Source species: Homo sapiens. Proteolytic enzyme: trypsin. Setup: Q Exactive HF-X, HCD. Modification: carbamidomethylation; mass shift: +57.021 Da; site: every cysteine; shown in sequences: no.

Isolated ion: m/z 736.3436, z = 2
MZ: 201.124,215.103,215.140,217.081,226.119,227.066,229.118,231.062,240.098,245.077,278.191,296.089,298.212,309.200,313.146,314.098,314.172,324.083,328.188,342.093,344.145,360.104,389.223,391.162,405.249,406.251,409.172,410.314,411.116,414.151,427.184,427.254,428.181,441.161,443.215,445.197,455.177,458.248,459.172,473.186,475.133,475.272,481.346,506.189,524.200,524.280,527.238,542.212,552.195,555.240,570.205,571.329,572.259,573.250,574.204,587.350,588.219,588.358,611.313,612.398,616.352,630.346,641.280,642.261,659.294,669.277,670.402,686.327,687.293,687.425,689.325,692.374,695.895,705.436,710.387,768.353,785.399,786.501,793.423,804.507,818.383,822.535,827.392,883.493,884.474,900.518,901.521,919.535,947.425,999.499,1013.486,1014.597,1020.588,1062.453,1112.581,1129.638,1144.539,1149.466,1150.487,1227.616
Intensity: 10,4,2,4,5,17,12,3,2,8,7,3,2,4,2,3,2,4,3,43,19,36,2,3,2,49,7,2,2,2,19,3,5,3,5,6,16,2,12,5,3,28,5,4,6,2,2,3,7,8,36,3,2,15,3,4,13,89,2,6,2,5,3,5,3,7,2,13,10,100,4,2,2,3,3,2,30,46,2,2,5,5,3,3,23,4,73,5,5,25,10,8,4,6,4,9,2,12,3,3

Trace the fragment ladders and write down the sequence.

The precursor, m/z 736.3436 with charge state 2+, has neutral mass 1470.673 Da.

y ladder, starting at 19.018 for water plus a proton, read from the C-terminus:
y? 309.200: +290.182 = unidentified residues
y? 406.251: +97.051 = P
y? 573.250: +166.999 = S(+79.97)
y? 686.327: +113.077 = L/I
y? 785.399: +99.072 = V
y? 884.474: +99.075 = V
y? 999.499: +115.025 = D
y? 1112.581: +113.082 = L/I
y? 1227.616: +115.035 = D
Step from the last y ion to MH+: 244.06 = tentatively D + E, order unknown

b series read N-terminus first; origin at a proton (1.007):
b2 245.077: +244.070 = tentatively D + E, or M(+15.99) + P, order unknown
b3 360.104: +115.027 = D
b4 473.186: +113.082 = L/I
b5 588.219: +115.033 = D
b6 687.293: +99.074 = V

These singly charged ions give only part of the sequence: <244.070>DLDVVLS(+79.97)P<290.182>. Leu and Ile weigh the same, so both are written L.

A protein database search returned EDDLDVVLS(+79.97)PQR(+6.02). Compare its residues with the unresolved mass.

244.070 Da is ED, whose residues add up to 244.070.
290.182 Da is QR(+6.02), whose residues add up to 290.180.
Total: 1470.670 Da calculated, 1470.673 Da from the precursor.

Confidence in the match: 0.99
Ions assigned: 309.200 [y(2)]; 406.251 [y(3)]; 573.250 [y(4)]; 686.327 [y(5)]; 785.399 [y(6)]; 884.474 [y(7)]; 999.499 [y(8)]; 1112.581 [y(9)]; 1227.616 [y(10)]; 245.077 [b(2)]; 360.104 [b(3)]; 473.186 [b(4)]; 588.219 [b(5)]; 687.293 [b(6)]; 389.223 [y(3)-NH3]; 475.272 [y(4)-H3PO4]; 555.240 [y(4)-H2O]; 588.358 [y(5)-H3PO4]; 687.425 [y(6)-H3PO4]; 786.501 [y(7)-H3PO4]; 901.521 [y(8)-H3PO4]; 1014.597 [y(9)-H3PO4]; 1129.638 [y(10)-H3PO4]; 227.066 [b(2)-H2O]; 342.093 [b(3)-H2O]; 455.177 [b(4)-H2O]; 570.205 [b(5)-H2O]; 669.277 [b(6)-H2O]; 768.353 [b(7)-H2O]; 217.081 [a(2)]; 445.197 [a(4)]; 659.294 [a(6)]; 201.124 [internal DL-CO]; 215.103 [internal DV]; 226.119 [internal PQ]; 229.118 [internal DL]; 231.062 [internal DD]; 314.172 [internal DVV]; 328.188 [internal LDV]; 344.145 [internal DDL]; 427.254 [internal LDVV]; 443.215 [internal DLDV]; 459.172 [internal DDLD]